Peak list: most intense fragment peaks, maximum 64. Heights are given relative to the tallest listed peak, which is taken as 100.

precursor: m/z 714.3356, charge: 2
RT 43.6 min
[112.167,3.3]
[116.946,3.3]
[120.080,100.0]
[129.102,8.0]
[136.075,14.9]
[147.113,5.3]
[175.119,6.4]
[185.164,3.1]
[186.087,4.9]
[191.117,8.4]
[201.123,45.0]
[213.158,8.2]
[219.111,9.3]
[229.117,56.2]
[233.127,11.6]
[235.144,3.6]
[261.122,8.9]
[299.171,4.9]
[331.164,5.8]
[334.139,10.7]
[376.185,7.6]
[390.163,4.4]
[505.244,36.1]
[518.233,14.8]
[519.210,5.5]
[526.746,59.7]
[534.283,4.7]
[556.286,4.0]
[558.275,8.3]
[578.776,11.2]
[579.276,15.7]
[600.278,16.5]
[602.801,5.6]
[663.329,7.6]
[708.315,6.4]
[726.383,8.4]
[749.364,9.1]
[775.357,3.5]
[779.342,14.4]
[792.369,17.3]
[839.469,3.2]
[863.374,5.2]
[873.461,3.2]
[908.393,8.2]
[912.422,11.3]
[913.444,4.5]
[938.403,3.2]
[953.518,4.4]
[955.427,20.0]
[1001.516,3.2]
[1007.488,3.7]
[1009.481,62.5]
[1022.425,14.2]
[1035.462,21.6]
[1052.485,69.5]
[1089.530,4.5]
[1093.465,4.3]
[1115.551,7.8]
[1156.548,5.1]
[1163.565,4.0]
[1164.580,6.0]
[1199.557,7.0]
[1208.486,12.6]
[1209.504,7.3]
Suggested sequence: DLFPYEESK[Carbamyl]EK
Estimated confidence: 0.85
Theoretical neutral mass: 1426.6616 Da
Precursor error: -3.5 ppm
Matched intensity: 57%
Bond coverage: 7 of 10
Source protein: Hepatoma-derived growth factor (HDGF, P51858)
Protein's organism: Homo sapiens
Residues the ladder does not order: D1-L2, S8-E10
Fragment annotation: 120.08 [imm. F], 1052.49 [y8], 526.75 [y8 2+], 229.12 [b2], 201.12 [a2], 1035.46 [y8-NH3], 955.43 [y7], 792.37 [y6], 600.28 [y9 2+], 136.08 [imm. Y], 518.23 [y8-NH3 2+], 233.13 [internal PY-CO], 261.12 [internal PY], 129.10 [y1-H2O], 376.19 [b3], 663.33 [y5], 1199.56 [y9], 147.11 [y1], 534.28 [y4], 390.16 [internal PYE], 938.40 [y7-NH3]

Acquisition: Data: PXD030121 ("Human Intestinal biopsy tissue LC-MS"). Organism of origin: Homo sapiens. The sample: material: colon biopsy tissue; clinical group: severe ulcerative colitis; treatment: none (no infliximab history). Enzyme used for proteolysis: trypsin. The instrument was Orbitrap Exploris 480, and the fragmentation method was HCD.